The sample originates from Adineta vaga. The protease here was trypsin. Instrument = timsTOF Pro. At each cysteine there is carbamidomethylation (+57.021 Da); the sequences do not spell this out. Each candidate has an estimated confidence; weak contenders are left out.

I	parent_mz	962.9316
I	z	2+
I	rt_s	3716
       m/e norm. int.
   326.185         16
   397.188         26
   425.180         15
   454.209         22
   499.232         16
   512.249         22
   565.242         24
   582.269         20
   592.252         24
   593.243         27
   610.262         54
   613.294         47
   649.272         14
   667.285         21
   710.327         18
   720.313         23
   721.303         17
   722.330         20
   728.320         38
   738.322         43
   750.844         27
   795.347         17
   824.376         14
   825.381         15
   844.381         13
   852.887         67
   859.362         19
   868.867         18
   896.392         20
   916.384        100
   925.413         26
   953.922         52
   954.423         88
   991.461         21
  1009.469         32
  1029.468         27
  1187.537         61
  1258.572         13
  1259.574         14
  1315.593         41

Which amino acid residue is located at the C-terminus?
Glycine, written G.

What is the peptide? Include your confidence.
1. GYGFGQGAGTLGMDTGEHLG	0.99

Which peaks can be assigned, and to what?
ion	m/z
y3	326.185
a4	397.188
b4	425.180
y5	512.249
a6	582.269
b6-H2O	592.252
b6	610.262
y6	613.294
b7-H2O	649.272
b7	667.285
a8	710.327
b8-H2O	720.313
y15^2	722.330
y7	728.320
b8	738.322
y16^2	750.844
b9	795.347
y17^2	824.376
y18-NH3^2	844.381
y18^2	852.887
y8	859.362
b18^2	868.867
b10	896.392
y9	916.384
b19^2	925.413
parent-H2O^2	953.922
parent-NH3^2	954.423
b11-H2O	991.461
b11	1009.469
y10	1029.468
y12	1187.537
y13	1258.572
y13 iso1	1259.574
y14	1315.593

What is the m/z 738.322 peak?
m/z 738.322 represents b8, namely the first 8 residues (GYGFGQGA), charge 1+.

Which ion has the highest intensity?
You are looking at y9 at m/z 916.384, which corresponds to the last 9 residues (GMDTGEHLG), charge 1+.